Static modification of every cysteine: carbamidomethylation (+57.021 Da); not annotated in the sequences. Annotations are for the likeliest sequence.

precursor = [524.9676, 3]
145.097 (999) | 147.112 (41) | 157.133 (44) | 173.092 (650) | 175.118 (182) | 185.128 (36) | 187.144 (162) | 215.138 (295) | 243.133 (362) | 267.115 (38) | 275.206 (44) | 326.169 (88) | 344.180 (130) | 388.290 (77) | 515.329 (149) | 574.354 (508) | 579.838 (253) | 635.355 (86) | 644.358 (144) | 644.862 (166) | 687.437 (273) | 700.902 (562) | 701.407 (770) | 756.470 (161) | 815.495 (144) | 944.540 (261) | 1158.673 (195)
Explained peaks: 147.112 is y1, 275.206 is y2, 388.290 is y3, 574.354 is y5, 687.437 is y6, 815.495 is y7, 944.540 is y8, 1158.673 is y10, 579.838 is y10++, 644.358 is y11++, 700.902 is y12++, 173.092 is b2, 635.355 is y11-H2O++, 145.097 is a2, 157.133 is internal AL-CO, 185.128 is internal AL, 187.144 is internal TL-CO, 215.138 is internal TL, 243.133 is internal LE, 326.169 is internal LET-H2O, 344.180 is internal LET, 644.862 is y11++ M+1, 701.407 is y12++ M+1
Best candidate: TALETLEQLGELKK
Conf.: confident, 99%
Also possible: none found
PTMs: none | Formula: C69H121N17O24 | Calculated monoisotopic mass: 1571.8770 Da | Intensity explained: 92% | Backbone bonds with an ion: 10 of 13 | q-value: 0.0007 | Order not shown by the fragments: T1-A2, T5-L6, G10-E11

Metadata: Recorded for this sample: organism: Homo sapiens; material: dental calculus (archaeological); extract: SP3 protein extraction, trypsin digest. Digestion enzyme: trypsin. The instrument was Q Exactive.